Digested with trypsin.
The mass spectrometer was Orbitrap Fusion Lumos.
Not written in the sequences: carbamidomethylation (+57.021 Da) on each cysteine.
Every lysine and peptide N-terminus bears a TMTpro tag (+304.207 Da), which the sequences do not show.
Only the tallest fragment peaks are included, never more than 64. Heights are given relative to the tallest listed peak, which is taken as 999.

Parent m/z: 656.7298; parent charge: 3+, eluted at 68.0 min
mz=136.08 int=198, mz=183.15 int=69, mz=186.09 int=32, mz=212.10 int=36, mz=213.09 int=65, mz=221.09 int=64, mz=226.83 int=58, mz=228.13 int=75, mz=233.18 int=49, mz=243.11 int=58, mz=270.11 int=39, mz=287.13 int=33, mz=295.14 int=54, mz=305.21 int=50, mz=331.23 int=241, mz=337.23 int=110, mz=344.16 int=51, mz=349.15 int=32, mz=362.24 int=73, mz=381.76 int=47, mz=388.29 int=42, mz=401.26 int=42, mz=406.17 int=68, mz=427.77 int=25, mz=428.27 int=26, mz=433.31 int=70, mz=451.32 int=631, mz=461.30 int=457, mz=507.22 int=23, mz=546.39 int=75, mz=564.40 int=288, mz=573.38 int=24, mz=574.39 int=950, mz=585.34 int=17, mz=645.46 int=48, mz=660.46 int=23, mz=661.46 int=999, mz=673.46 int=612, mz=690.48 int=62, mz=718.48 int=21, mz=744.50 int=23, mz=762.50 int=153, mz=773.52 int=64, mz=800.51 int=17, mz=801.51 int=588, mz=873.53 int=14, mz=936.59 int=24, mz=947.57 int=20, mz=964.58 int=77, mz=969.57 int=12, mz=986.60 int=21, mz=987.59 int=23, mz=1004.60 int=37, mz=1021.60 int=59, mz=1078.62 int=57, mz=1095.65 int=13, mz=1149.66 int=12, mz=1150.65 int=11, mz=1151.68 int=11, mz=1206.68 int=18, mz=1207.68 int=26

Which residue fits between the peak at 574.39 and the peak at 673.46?
gap=99.07; residue=valine (V); residue mass=99.07

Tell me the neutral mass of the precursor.
1967.168 Da, where the mass equals 3 times (m/z − 1.00728).

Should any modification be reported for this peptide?
None to report.

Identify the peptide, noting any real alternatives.
GVIVQYGGQTPLK
Confidence: very strong

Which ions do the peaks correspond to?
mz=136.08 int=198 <Imm-Y>, mz=183.15 int=69 <?>, mz=186.09 int=32 <internal GQ>, mz=212.10 int=36 <?>, mz=213.09 int=65 <?>, mz=221.09 int=64 <internal YG>, mz=226.83 int=58 <?>, mz=228.13 int=75 <internal VQ>, mz=233.18 int=49 <?>, mz=243.11 int=58 <internal GGQ>, mz=270.11 int=39 <?>, mz=287.13 int=33 <internal GQT>, mz=295.14 int=54 <?>, mz=305.21 int=50 <tag ion>, mz=331.23 int=241 <y3++>, mz=337.23 int=110 <?>, mz=344.16 int=51 <internal GGQT>, mz=349.15 int=32 <internal QYG>, mz=362.24 int=73 <b1>, mz=381.76 int=47 <y4++>, mz=388.29 int=42 <?>, mz=401.26 int=42 <?>, mz=406.17 int=68 <internal QYGG>, mz=427.77 int=25 <?>, mz=428.27 int=26 <?>, mz=433.31 int=70 <a2>, mz=451.32 int=631 <y1>, mz=461.30 int=457 <b2>, mz=507.22 int=23 <?>, mz=546.39 int=75 <a3>, mz=564.40 int=288 <y2>, mz=573.38 int=24 <?>, mz=574.39 int=950 <b3>, mz=585.34 int=17 <?>, mz=645.46 int=48 <a4>, mz=660.46 int=23 <?>, mz=661.46 int=999 <y3>, mz=673.46 int=612 <b4>, mz=690.48 int=62 <?>, mz=718.48 int=21 <?>, mz=744.50 int=23 <y4-H2O>, mz=762.50 int=153 <y4>, mz=773.52 int=64 <a5>, mz=800.51 int=17 <?>, mz=801.51 int=588 <b5>, mz=873.53 int=14 <y5-NH3>, mz=936.59 int=24 <?>, mz=947.57 int=20 <?>, mz=964.58 int=77 <b6>, mz=969.57 int=12 <?>, mz=986.60 int=21 <y7-H2O>, mz=987.59 int=23 <y7-H2O iso1>, mz=1004.60 int=37 <y7>, mz=1021.60 int=59 <b7>, mz=1078.62 int=57 <b8>, mz=1095.65 int=13 <?>, mz=1149.66 int=12 <y8-H2O>, mz=1150.65 int=11 <y8-NH3>, mz=1151.68 int=11 <?>, mz=1206.68 int=18 <b9>, mz=1207.68 int=26 <b9 iso1>